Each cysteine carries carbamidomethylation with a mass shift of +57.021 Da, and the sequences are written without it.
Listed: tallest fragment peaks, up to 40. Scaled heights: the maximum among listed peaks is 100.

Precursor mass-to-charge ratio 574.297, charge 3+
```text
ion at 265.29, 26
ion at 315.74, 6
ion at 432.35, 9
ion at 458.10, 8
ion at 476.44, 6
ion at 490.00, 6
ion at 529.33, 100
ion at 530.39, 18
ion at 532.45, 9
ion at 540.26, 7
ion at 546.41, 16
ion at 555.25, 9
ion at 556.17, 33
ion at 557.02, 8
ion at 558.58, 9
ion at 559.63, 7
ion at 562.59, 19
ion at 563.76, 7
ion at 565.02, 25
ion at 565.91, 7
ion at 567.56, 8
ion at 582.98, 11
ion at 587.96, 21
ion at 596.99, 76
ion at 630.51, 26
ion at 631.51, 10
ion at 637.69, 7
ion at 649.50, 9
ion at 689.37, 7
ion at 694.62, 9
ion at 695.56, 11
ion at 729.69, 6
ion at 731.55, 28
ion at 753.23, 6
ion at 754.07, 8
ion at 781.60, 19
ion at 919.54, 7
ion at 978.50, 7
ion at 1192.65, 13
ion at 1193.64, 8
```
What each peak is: {"y5++": 265.29, "y6++": 315.74, "y4": 432.35, "b8++": 490.00, "y5": 529.33, "y5 isotope": 530.39, "b9++": 546.41, "b10-H2O++": 587.96, "b10++": 596.99, "y6": 630.51, "y6 isotope": 631.51, "b5": 649.50, "y13-H2O++": 731.55, "b8": 978.50, "b10": 1192.65, "b10 isotope": 1193.64}
Proposed peptide: IKYEDITDLTPAEGR - 0.90
Mods: none | Molecular formula: C75H121N19O27 | Calculated mass: 1719.8679 Da | Bonds covered: 5 of 14 | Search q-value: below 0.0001

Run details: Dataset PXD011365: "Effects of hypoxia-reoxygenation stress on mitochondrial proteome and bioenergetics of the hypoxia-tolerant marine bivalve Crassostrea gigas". The biological material was derived from Magallana gigas. The study asks how hypoxia-reoxygenation stress changes mitochondrial function and the mitochondrial proteome and phosphoproteome of the hypoxia-tolerant Pacific oyster. Gill mitochondria from oysters exposed to normoxia (control), 24 h hypoxia, or hypoxia followed by 1 h reoxygenation were analysed. Total mitochondrial proteome (n=3 per condition) and phosphoprotein-enriched fractions (n=5 per condition) were measured. Proteins were proteolysed with trypsin. Fragment m/z values are accurate only to about 0.5.